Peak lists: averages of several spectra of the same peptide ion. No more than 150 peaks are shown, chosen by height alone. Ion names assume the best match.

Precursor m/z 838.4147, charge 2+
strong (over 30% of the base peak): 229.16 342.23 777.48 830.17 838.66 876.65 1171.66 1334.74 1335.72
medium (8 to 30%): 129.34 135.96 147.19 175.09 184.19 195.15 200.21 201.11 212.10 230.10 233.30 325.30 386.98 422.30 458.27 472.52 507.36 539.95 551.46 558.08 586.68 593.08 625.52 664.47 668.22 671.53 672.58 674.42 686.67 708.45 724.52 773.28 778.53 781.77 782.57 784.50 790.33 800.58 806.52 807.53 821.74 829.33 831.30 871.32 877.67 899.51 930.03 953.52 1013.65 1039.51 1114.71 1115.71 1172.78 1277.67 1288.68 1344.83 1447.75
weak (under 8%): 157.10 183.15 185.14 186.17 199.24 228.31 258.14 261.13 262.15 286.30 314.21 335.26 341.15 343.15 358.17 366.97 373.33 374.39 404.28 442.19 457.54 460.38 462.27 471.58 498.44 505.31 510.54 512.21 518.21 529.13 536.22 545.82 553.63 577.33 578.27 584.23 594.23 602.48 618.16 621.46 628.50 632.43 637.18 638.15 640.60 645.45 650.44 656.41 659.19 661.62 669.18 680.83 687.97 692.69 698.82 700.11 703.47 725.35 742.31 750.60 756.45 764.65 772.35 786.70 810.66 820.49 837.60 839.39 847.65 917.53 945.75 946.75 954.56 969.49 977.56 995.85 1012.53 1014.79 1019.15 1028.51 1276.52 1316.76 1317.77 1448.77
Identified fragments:
- y1, 175.09
- b2-NH3, 212.10
- b2, 229.16
- a3, 314.21
- b3-NH3, 325.30
- y2, 335.26
- b3, 342.23
- y3-H2O, 404.28
- y3, 422.30
- b4, 505.31
- y4, 551.46
- y9(2+), 558.08
- b6-H2O, 645.45
- y5, 664.47
- y11(2+), 668.22
- y12(2+), 724.52
- y6, 777.48
- y6 13C, 778.53
- y7, 876.65
- y7 13C, 877.67
- b8, 899.51
- b9, 1012.53
- y8, 1013.65
- y8 13C, 1014.79
- y9, 1114.71
- y9 13C, 1115.71
- y10, 1171.66
- y10 13C, 1172.78
- y11-H2O, 1316.76
- y11, 1334.74
- y11 13C, 1335.72
- y12, 1447.75
- y12 13C, 1448.77
Putative peptide: NNIYGTHVLLESC(+57.02)R (0.99)
Modifications: carbamidomethylation on C13 | Chemical formula: C71H114N22O23S | Theoretical neutral mass: 1674.8148 Da | Backbone bonds with an ion: 12 of 13 | Residues whose order the peaks leave open: none

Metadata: Sampled organism(s): Zea mays. The method of fragmentation was HCD. Fragments were measured at unit resolution, so match them within 0.5 m/z.